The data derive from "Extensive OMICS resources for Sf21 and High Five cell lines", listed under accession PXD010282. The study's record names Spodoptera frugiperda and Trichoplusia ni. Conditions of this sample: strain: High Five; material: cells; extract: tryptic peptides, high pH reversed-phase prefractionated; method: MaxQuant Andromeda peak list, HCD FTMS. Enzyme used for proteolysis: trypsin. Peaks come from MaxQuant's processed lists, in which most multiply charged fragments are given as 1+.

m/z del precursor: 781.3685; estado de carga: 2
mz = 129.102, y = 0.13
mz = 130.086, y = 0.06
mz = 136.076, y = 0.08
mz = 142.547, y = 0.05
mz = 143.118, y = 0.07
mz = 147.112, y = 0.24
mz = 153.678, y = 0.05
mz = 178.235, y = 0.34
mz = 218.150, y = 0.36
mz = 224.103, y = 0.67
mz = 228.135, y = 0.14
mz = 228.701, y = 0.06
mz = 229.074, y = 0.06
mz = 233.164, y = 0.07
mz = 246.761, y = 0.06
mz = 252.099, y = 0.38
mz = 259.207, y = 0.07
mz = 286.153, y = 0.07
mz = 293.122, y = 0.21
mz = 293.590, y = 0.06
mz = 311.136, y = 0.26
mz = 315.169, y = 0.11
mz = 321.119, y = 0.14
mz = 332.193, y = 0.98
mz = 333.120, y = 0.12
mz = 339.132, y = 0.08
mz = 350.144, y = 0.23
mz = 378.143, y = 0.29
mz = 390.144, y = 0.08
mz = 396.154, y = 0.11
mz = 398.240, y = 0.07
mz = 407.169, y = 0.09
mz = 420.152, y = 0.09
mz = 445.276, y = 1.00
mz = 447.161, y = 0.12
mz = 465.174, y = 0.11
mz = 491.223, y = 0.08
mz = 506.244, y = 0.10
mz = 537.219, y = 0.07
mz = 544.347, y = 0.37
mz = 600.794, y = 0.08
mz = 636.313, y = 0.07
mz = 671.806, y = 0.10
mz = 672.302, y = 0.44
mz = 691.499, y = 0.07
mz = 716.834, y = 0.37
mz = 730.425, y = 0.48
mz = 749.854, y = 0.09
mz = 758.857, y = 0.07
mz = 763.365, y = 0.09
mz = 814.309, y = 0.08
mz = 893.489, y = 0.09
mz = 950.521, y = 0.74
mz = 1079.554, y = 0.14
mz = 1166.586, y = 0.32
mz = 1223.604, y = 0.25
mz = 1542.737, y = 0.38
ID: N[-17.0265]GPSGSEGYWVINAK
Estimated confidence: moderate
Peak assignments: 129.102 y1-18 | 130.086 y1-17 | 136.076 immonium Y | 147.112 y1 | 218.150 y2 | 224.103 a3 | 228.135 internal IN | 252.099 b3 | 311.136 a4 | 315.169 y3-17 | 321.119 b4-18 | 332.193 y3 | 339.132 b4 | 378.143 b5-18 | 396.154 b5 | 398.240 internal VINA | 407.169 internal GYW | 445.276 y4 | 465.174 b6-18 | 506.244 internal GYWV | 544.347 y5 | 730.425 y6 | 814.309 b9-18 | 893.489 y7 | 950.521 y8 | 1079.554 y9 | 1166.586 y10 | 1223.604 y11